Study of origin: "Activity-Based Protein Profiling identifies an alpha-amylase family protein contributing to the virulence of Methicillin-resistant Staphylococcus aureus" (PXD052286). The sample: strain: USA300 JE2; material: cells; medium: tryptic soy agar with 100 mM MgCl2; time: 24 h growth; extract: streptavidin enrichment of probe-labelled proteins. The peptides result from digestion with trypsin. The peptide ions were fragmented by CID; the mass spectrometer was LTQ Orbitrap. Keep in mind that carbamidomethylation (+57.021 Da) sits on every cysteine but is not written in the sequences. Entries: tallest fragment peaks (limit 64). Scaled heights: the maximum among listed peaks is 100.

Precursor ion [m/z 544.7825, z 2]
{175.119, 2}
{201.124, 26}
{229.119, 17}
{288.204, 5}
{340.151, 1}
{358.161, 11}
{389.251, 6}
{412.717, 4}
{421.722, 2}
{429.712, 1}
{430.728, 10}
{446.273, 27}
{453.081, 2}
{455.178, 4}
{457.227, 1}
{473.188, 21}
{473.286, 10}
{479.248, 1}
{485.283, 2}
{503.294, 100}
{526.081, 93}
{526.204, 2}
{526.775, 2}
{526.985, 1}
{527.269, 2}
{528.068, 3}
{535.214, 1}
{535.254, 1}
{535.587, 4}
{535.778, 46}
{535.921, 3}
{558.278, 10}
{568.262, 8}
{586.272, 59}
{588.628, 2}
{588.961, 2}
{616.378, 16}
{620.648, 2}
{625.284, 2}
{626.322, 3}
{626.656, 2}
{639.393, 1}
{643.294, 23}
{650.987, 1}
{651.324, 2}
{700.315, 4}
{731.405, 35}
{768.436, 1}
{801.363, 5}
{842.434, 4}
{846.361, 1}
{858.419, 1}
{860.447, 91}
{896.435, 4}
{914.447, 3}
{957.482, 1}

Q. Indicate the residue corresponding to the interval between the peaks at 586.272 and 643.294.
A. Taking the difference yields 57.022, in agreement with glycine (G), residue mass 57.021.

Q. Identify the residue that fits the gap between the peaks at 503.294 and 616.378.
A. The gap equals 113.084 and corresponds to leucine or isoleucine (L/I), which has a residue mass of 113.084.

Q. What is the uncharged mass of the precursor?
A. 1087.550 Da, calculated as (m/z − 1.00728) × 2.

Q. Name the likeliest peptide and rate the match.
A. DIEDLGGTLR, confident, 99%

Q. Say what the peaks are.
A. 175.119 (y1); 201.124 (a2); 229.119 (b2); 288.204 (y2); 340.151 (b3-H2O); 358.161 (b3); 389.251 (y3); 421.722 (y8-H2O++); 430.728 (y8++); 446.273 (y4); 455.178 (b4-H2O); 473.188 (b4); 485.283 (y5-H2O); 503.294 (y5); 535.778 (parent-H2O++); 558.278 (a5); 568.262 (b5-H2O); 586.272 (b5); 616.378 (y6); 625.284 (b6-H2O); 643.294 (b6); 700.315 (b7); 731.405 (y7); 801.363 (b8); 842.434 (y8-H2O); 860.447 (y8); 896.435 (b9-H2O); 914.447 (b9)

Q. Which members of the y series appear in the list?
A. y1, y2, y3, y4, y5, y6, y7 and y8.

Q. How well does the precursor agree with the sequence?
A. The theoretical m/z is 544.7828, which gives an error of -0.5 ppm.

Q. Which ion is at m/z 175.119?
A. Ion y1 is the peak at m/z 175.119: the last residue (R), charge 1+.

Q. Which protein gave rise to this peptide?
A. CTP synthase (pyrG, P65923), residues 424 to 433.